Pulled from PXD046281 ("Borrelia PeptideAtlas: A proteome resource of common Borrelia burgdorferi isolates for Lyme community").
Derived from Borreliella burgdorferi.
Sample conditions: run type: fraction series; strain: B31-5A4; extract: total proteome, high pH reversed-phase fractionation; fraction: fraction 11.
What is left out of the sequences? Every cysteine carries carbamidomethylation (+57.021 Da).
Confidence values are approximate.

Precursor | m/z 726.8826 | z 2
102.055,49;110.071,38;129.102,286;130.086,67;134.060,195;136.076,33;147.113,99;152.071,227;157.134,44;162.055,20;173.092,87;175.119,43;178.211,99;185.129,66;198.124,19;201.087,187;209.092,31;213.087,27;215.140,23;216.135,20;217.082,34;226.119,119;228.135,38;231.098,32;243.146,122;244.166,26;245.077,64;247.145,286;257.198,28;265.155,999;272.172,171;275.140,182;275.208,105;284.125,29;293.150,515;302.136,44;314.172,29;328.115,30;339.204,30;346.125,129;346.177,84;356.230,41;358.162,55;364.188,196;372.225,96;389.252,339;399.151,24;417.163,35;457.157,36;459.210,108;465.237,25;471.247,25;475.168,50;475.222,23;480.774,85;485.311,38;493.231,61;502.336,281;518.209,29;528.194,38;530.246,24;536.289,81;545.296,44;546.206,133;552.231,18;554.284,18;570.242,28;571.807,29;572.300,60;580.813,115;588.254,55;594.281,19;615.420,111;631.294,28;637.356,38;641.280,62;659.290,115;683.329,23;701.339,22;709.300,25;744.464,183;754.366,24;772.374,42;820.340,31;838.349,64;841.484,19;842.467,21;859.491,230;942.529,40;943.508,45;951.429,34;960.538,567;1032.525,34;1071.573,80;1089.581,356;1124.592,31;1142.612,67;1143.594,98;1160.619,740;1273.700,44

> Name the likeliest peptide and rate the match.
#1 [+42.0106]-EKFFEDILNKK 0.85

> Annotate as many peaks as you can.
147.113 = y(1); 275.208 = y(2); 389.252 = y(3); 502.336 = y(4); 615.420 = y(5); 859.491 = y(7); 129.102 = y(1)-H2O; 130.086 = y(1)-NH3; 257.198 = y(2)-H2O; 372.225 = y(3)-NH3; 485.311 = y(4)-NH3; 841.484 = y(7)-H2O; 842.467 = y(7)-NH3; 102.055 = immonium E

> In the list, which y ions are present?
y1, y2, y3, y4, y5 and y7.